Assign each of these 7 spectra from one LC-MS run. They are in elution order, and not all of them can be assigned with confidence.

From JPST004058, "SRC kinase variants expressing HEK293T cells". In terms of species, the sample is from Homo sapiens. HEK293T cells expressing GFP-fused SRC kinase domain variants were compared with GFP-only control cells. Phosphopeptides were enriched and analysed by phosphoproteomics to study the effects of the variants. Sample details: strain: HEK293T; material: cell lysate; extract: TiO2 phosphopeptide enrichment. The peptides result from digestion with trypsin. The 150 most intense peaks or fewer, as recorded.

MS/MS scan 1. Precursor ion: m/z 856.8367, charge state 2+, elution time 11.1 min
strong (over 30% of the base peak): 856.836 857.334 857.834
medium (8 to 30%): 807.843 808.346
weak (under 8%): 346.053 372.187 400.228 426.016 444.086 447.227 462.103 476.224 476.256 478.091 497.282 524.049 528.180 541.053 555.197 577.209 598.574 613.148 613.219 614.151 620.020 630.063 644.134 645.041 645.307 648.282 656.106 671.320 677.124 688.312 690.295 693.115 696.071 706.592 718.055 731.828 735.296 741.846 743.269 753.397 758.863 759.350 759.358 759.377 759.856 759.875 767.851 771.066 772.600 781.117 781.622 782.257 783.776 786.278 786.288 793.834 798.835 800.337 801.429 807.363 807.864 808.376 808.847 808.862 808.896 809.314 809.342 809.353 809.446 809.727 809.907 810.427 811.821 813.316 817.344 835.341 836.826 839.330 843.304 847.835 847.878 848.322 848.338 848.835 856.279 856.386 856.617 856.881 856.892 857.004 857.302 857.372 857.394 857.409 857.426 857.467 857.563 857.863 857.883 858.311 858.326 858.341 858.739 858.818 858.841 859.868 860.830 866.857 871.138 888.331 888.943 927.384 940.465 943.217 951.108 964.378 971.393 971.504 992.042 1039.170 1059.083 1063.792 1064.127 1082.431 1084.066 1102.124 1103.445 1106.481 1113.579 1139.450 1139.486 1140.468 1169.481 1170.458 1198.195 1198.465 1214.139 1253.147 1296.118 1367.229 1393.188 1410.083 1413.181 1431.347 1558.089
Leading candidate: RSYS[Phospho]PDGKES[Phospho]PSDK
Posterior probability: 0.50
Runners-up: RSYS[Phospho]PDGKESPS[Phospho]DK, probability 0.30; RS[Phospho]YSPDGKES[Phospho]PSDK, probability 0.05
Same sequence; the site is what is uncertain.
Protein: Matrin-3 (MATR3, P43243)
Fragment matches, assuming the first: precursor-H3PO4++ at 807.84 | precursor-H3PO4++ isotope at 808.35 | b4-H3PO4 at 476.22 | precursor-H3PO4++ 2nd isotope at 808.85 | precursor-NH3++ at 848.32 | b6 at 786.28 | b13++ at 783.78 | y8 at 927.38 | y5 at 613.22 | y10 at 1139.45 | b9-H2O at 1082.43 | b8 at 971.39 | b7 at 843.30

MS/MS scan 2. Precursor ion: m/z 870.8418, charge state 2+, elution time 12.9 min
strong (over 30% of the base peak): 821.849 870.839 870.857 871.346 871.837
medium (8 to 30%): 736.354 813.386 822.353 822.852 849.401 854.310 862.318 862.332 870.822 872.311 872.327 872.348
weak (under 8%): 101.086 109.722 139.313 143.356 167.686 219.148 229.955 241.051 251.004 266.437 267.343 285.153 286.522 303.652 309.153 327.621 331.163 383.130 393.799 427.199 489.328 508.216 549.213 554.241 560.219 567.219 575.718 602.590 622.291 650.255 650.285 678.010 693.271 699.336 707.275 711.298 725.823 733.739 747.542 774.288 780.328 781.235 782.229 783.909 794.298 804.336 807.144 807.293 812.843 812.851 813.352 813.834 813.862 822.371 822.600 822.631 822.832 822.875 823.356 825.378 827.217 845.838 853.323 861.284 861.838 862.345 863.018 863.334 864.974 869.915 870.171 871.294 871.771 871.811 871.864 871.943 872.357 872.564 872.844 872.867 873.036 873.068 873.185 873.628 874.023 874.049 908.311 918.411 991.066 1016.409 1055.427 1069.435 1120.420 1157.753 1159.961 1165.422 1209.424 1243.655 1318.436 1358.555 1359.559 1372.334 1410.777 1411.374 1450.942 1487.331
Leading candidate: KSS[Phospho]PSTGS[Phospho]LDSGNESK
Posterior probability: 0.45
Runners-up: KS[Phospho]SPSTGS[Phospho]LDSGNESK, probability 0.15; KSS[Phospho]PST[Phospho]GSLDSGNESK, probability 0.15; KS[Phospho]SPST[Phospho]GSLDSGNESK, probability 0.05
Same sequence; the site is what is uncertain.
Fragment matches, assuming the first: precursor++ at 870.84 | precursor++ isotope at 871.35 | precursor-H3PO4++ at 821.85 | precursor-H3PO4++ isotope at 822.35 | precursor-NH3++ at 862.33 | y8 at 849.40 | precursor-H2O++ isotope at 862.35 | b3 at 383.13 | b3-H3PO4 at 285.15 | b6-H2O at 650.26 | precursor-H2O++ at 861.84 | b5 at 567.22 | b8-H3PO4 at 794.30 | y9 at 1016.41 | b10 at 1120.42 | y9-H3PO4 at 918.41 | b7-H2O at 707.28 | y10-H2O at 1055.43 | y13 at 1358.56 | b5-H2O at 549.21

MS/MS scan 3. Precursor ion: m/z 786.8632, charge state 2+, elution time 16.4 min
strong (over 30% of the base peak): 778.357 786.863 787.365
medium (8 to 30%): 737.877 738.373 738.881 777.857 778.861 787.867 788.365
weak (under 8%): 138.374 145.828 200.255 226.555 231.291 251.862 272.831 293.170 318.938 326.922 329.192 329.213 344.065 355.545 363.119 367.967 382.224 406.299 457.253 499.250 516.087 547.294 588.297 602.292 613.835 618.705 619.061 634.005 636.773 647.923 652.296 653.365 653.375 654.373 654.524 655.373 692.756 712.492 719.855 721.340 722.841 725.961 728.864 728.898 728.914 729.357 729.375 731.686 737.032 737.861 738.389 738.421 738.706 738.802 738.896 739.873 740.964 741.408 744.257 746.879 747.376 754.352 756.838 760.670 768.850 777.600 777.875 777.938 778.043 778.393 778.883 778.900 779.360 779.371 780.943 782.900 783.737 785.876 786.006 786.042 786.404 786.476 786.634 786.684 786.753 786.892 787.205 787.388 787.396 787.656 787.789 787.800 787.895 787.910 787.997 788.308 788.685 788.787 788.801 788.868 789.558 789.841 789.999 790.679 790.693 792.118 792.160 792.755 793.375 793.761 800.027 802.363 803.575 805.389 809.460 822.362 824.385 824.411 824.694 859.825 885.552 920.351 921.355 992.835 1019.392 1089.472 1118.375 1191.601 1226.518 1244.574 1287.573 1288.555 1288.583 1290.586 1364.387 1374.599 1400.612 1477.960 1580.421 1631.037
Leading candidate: ERPSGPES[Phospho]PVQGPR
Posterior probability: 0.75
Runners-up: ERPS[Phospho]GPESPVQGPR, probability 0.15
Same sequence; the site is what is uncertain.
Protein: Histone-lysine N-methyltransferase 2B (KMT2B, Q9UMN6)
Fragment matches, assuming the first: precursor++ isotope at 787.37 | precursor++ at 786.86 | precursor-NH3++ at 778.36 | precursor-H2O++ at 777.86 | precursor-H3PO4++ at 737.88 | precursor-H3PO4++ isotope at 738.37 | precursor-NH3++ isotope at 778.86 | precursor-NH3++ 2nd isotope at 779.36 | y6 at 653.38 | y6 isotope at 654.37 | y6 2nd isotope at 655.37 | b11-H2O at 1226.52 | y3 at 329.19 | b8-H3PO4 at 822.36 | b12-H3PO4++ at 602.29 | y4 at 457.25 | b8 at 920.35 | y12 at 1287.57 | y12 isotope at 1288.58 | y7-H2O at 802.36

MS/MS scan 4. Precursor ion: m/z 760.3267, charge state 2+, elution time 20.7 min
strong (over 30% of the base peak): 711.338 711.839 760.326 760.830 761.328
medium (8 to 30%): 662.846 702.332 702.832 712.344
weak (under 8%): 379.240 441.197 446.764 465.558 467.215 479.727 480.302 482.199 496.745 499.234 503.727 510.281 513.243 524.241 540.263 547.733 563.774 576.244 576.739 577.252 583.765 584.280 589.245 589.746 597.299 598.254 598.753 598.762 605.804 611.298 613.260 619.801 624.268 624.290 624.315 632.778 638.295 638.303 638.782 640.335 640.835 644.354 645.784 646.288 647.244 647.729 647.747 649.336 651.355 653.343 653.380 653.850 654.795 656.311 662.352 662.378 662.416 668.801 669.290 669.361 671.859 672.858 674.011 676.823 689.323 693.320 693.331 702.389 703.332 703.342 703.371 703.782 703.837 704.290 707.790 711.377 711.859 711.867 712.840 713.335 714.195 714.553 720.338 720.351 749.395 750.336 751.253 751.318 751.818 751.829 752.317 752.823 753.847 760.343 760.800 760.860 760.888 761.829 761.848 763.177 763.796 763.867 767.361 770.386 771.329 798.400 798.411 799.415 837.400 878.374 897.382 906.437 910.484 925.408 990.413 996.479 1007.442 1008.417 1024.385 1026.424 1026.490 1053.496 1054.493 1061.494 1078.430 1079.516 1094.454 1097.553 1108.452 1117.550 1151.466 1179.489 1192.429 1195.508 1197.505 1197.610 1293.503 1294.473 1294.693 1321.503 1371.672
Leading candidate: LITS[Phospho]EEERS[Phospho]PAK
Posterior probability: 0.95
Runners-up: nothing close
Protein: TP53-binding protein 1 (TP53BP1, Q12888)
Fragment matches: precursor++ at 760.33 | precursor++ isotope at 760.83 | precursor-H3PO4++ at 711.34 | precursor-H3PO4++ isotope at 711.84 | precursor++ 2nd isotope at 761.33 | precursor-H3PO4++ 2nd isotope at 712.34 | precursor++ 3rd isotope at 761.83 | y10++ at 647.24 | y10-H3PO4++ at 598.25 | precursor-H3PO4++ 3rd isotope at 712.84 | y11-H3PO4++ at 654.80 | y10-H3PO4++ isotope at 598.75 | b11-H3PO4++ at 638.30 | y4 at 482.20 | precursor-H2O++ 3rd isotope at 752.82 | precursor-H2O++ at 751.32 | y10++ isotope at 647.75 | y5 at 638.30 | precursor-H2O++ isotope at 751.82 | y10-H3PO4 at 1195.51 | y6-H3PO4 at 669.36 | y9-H3PO4++ at 547.73 | y8-NH3 at 1008.42 | y11++ at 703.78 | y9-H3PO4 at 1094.45 | precursor-H2O++ 2nd isotope at 752.32 | y7-H2O at 878.37 | b5 at 624.27 | y7-H3PO4 at 798.41 | y9 at 1192.43

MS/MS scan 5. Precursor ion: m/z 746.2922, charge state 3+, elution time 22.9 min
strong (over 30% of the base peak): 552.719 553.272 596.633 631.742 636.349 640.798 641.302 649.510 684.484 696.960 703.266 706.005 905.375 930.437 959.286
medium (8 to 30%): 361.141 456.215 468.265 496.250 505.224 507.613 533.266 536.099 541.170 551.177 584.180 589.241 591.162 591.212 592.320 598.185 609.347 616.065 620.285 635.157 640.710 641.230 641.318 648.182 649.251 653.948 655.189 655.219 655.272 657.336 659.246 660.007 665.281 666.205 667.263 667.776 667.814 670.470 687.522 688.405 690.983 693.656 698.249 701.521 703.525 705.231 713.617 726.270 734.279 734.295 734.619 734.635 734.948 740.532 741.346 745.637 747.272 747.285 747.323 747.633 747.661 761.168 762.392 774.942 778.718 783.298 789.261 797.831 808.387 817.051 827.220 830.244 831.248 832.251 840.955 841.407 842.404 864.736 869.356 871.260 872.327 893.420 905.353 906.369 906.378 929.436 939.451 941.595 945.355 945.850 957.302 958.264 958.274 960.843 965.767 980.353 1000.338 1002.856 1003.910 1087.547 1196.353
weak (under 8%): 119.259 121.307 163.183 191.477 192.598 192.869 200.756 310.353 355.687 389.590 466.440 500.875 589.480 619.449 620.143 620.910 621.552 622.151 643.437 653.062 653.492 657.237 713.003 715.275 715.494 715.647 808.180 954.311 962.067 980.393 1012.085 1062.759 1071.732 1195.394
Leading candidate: DSTS[Phospho]QHDDDNISTTSGFSSR
Posterior probability: 0.40
Runners-up: DS[Phospho]TSQHDDDNISTTSGFSSR, probability 0.35; DST[Phospho]SQHDDDNISTTSGFSSR, probability 0.15
Same sequence; the site is what is uncertain.
Protein: Nuclear pore complex protein Nup153 (NUP153, P49790)
Fragment matches, assuming the first: y5 at 553.27 | b9++ at 541.17 | b10++ at 598.19 | b12++ at 698.25 | y9-H2O++ at 456.22 | y9 at 929.44 | y4 at 496.25 | y7 at 741.35 | y8 at 842.40 | b12-H3PO4++ at 649.25

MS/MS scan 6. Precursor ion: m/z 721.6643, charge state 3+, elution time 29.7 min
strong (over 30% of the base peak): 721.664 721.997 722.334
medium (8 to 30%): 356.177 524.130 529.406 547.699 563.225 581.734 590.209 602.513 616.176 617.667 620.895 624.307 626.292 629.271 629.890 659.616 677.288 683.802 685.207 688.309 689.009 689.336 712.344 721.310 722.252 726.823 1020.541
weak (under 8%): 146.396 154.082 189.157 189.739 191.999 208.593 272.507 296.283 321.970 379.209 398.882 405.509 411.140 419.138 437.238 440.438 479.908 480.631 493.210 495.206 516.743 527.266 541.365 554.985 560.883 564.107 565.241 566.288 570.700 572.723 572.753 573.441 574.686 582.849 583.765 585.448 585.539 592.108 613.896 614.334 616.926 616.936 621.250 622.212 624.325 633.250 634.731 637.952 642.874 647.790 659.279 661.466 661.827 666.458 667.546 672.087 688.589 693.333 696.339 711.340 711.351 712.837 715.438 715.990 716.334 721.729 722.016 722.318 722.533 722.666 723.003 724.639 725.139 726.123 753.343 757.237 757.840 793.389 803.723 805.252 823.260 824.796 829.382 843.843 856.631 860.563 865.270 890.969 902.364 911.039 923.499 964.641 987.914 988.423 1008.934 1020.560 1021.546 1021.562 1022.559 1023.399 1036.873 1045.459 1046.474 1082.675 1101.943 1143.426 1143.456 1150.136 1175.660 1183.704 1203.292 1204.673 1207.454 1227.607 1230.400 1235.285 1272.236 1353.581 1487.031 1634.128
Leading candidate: S[Phospho]ESPFRETEPLVSPHQDK
Posterior probability: 0.60
Runners-up: SES[Phospho]PFRETEPLVSPHQDK, probability 0.30
Same sequence; the site is what is uncertain.
Protein: Histone-lysine N-methyltransferase SETD2 (SETD2, Q9BYW2)
Fragment matches, assuming the first: precursor+++ at 721.66 | precursor+++ isotope at 722.00 | precursor-H3PO4+++ at 689.01 | b9-H2O++ at 563.23 | b11++ at 677.29 | y5 at 624.31 | y9 at 1020.54 | y6++ at 356.18 | b12++ at 726.82 | precursor-NH3+++ at 715.99 | b9-H3PO4 at 1045.46 | b17++ at 1008.93 | y4 at 527.27 | y7-NH3 at 793.39 | y10-H2O++ at 566.29 | b11 at 1353.58 | y6 at 711.34 | b9 at 1143.43 | y8 at 923.50 | y9 isotope at 1021.55 | y6-H2O at 693.33

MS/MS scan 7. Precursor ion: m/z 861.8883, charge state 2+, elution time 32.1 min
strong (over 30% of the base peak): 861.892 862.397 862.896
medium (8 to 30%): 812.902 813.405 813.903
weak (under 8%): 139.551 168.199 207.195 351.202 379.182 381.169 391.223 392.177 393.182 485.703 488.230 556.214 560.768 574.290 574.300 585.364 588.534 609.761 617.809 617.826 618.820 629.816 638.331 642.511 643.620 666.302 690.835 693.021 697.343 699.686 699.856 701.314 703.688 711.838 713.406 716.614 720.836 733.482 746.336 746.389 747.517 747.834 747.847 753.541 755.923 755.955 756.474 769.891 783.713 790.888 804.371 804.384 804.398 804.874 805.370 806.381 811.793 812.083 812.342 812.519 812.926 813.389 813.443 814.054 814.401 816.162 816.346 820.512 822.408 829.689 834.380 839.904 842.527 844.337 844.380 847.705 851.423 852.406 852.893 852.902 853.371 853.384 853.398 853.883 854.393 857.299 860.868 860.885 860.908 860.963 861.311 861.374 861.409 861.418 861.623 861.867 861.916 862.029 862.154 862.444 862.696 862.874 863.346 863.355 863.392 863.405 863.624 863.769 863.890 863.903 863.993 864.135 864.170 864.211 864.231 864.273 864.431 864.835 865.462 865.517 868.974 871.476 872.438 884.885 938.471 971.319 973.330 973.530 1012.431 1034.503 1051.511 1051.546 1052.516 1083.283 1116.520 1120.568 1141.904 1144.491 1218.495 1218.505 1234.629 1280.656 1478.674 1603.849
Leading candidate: DIYLS[Phospho]PDRTGSSFGK
Posterior probability: 0.95
Runners-up: nothing close
Protein: U2 small nuclear ribonucleoprotein auxiliary factor 35 kDa subunit-related protein 2 (ZRSR2, Q15696)
Fragment matches: precursor++ at 861.89 | precursor-H3PO4++ isotope at 813.41 | precursor-H3PO4++ at 812.90 | precursor-H3PO4++ 2nd isotope at 813.90 | precursor-H3PO4++ 3rd isotope at 814.40 | y14++ at 804.37 | precursor-NH3++ at 853.37 | y13++ at 747.83 | y10 at 1051.51 | b5-H3PO4 at 574.29 | y8-NH3 at 822.41 | b3 at 392.18 | precursor-H2O++ at 852.89 | y12++ at 666.30 | y3 at 351.20 | y14++ 2nd isotope at 805.37 | y11++ at 609.76 | y11-H3PO4++ at 560.77 | y10 isotope at 1052.52 | y14++ isotope at 804.87 | b14-H3PO4 at 1478.67 | y11 at 1218.51 | y10-NH3 at 1034.50